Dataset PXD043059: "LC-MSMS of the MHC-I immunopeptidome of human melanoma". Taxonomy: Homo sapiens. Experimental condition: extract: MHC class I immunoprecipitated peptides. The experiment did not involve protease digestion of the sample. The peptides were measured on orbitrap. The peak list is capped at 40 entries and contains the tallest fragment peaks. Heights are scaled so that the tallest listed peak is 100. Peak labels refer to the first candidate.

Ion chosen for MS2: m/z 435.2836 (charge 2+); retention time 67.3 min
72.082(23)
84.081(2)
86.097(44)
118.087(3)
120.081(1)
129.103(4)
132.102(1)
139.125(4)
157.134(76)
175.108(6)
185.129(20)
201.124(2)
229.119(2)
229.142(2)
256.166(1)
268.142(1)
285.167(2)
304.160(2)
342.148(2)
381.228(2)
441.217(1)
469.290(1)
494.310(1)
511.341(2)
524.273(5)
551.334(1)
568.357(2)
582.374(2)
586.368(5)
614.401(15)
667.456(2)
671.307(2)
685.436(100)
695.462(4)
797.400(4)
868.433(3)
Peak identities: 118.087 = y1 +V; 175.108 = y2 +G; 614.401 = y6; 685.436 = y7 +A; 185.129 = b2 +AI; 256.166 = b3 +A; 469.290 = b5 +GR; 582.374 = b6 +L; 695.462 = b7 +L; 157.134 = a2; 285.167 = AGR internal; 72.082 = imm V; 86.097 = imm L/I
Candidate sequences:
1. AIAGRLLGV	99%
Modifications: none
Elemental formula: C39H72N12O10
Precursor mass error: +3.7 ppm
Explained intensity: 85%
Backbone bonds with an ion: 6 of 8
Source protein: H(+)/Cl(-) exchange transporter 5 (CLCN5, P51795)
Location: 533-541
Precursor neutral mass: 868.553 Da
Order not shown by the fragments: A1-I2, G4-R5